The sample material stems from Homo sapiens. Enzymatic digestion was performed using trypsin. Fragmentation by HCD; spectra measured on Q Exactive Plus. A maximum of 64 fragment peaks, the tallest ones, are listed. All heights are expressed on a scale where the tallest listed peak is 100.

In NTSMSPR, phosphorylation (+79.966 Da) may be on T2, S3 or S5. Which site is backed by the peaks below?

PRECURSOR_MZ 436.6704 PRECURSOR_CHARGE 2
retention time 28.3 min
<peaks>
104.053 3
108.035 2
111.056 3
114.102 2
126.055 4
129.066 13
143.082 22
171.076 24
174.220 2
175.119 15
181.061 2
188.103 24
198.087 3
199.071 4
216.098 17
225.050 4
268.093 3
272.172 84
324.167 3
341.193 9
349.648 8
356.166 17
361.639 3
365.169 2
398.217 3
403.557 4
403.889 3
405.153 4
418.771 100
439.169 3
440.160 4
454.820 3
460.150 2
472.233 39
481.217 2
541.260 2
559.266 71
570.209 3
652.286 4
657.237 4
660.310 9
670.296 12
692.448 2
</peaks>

The position is S5, as in NTSMS(+79.97)PR. It is S5, and not S3, that fits y3 at 439.169 and y4 at 570.209. A modification at S5 accounts for b2 at 216.098, y4 at 570.209 and y5 at 657.237, whereas one at T2 does not.

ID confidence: 0.99
Assigned peaks:
104.05 → immonium M
175.12 → y1
188.10 → a2
198.09 → b2-H2O
199.07 → b2-NH3
216.10 → b2
272.17 → y2
341.19 → y3-H3PO4
439.17 → y3
472.23 → y4-H3PO4
559.27 → y5-H3PO4
570.21 → y4
657.24 → y5
660.31 → y6-H3PO4